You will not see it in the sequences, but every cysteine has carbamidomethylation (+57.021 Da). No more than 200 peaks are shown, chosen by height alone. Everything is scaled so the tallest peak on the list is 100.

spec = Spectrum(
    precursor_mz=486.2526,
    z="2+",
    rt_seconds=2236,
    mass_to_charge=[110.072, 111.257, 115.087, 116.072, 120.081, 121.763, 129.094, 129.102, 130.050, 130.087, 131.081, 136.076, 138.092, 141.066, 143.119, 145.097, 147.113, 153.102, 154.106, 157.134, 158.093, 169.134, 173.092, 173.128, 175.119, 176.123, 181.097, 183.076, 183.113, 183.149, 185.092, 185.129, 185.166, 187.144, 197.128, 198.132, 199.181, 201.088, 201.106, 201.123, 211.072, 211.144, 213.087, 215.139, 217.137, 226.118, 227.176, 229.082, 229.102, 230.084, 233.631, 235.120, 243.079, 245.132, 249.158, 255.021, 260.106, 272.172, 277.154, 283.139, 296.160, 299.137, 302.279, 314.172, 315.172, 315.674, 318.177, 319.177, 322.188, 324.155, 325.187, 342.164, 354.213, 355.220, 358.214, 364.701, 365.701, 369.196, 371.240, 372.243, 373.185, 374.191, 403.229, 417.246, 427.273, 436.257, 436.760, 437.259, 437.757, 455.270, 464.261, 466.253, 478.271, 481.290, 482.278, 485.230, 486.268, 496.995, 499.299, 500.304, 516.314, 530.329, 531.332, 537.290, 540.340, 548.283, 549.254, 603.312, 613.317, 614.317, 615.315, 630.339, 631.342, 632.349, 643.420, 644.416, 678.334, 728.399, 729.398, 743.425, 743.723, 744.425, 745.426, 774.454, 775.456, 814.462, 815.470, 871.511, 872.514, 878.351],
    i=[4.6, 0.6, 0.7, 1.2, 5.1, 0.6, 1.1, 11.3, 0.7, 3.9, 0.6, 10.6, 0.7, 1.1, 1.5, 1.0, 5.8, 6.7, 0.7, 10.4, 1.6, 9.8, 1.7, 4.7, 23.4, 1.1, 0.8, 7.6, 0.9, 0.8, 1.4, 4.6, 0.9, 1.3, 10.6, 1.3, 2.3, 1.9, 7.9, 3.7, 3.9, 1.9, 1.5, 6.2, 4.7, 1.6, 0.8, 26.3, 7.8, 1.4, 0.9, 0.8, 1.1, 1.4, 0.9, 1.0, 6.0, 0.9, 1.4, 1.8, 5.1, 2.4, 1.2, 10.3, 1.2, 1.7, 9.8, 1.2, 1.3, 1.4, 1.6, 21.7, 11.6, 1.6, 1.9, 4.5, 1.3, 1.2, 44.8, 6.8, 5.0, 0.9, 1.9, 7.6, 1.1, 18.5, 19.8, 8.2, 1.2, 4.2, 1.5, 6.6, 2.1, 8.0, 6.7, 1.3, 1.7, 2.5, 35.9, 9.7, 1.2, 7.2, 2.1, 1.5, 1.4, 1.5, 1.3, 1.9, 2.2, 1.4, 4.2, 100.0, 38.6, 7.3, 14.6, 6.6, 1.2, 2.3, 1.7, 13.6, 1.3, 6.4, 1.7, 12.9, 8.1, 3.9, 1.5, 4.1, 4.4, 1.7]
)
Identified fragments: 175.119 [y1]; 371.240 [y3]; 499.299 [y4]; 630.339 [y5]; 315.674 [y5 2+]; 743.425 [y6]; 814.462 [y7]; 229.082 [b2]; 342.164 [b3]; 158.093 [y1-NH3]; 354.213 [y3-NH3]; 481.290 [y4-H2O]; 482.278 [y4-NH3]; 613.317 [y5-NH3]; 211.072 [b2-H2O]; 324.155 [b3-H2O]; 130.050 [a1]; 201.088 [a2]; 314.172 [a3]; 157.134 [AL-CO internal]; 169.134 [PV-CO internal]; 185.129 [AL internal]; 197.128 [PV internal]; 217.137 [LM-CO internal]; 226.118 [QP internal]; 245.132 [LM internal]; 260.106 [MQ internal]; 325.187 [QPV internal]; 176.123 [y1 isotope]; 198.132 [PV internal isotope]; 230.084 [b2 isotope]; 315.172 [a3 isotope]; 355.220 [y3-NH3 isotope]; 372.243 [y3 isotope]; 500.304 [y4 isotope]; 614.317 [y5-NH3 isotope]; 631.342 [y5 isotope]; 632.349 [y5 2nd isotope]; 744.425 [y6 isotope]; 745.426 [y6 2nd isotope]; 815.470 [y7 isotope]
Match: [Acetyl]-DALMQPVR
How sure: very high
Modified residues: acetylation on the N-terminus | Elemental formula: C41H70N12O13S | Calculated mass: 970.4906 Da | Precursor mass error: +0.0 ppm | Protein: Vacuolar protein sorting-associated protein 4B (VPS4B, O75351) | Protein's organism: Homo sapiens | Residues the ladder does not order: P6-V7

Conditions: This sample is of Homo sapiens origin. Digestion was done with trypsin. MS2 fragmentation method: HCD.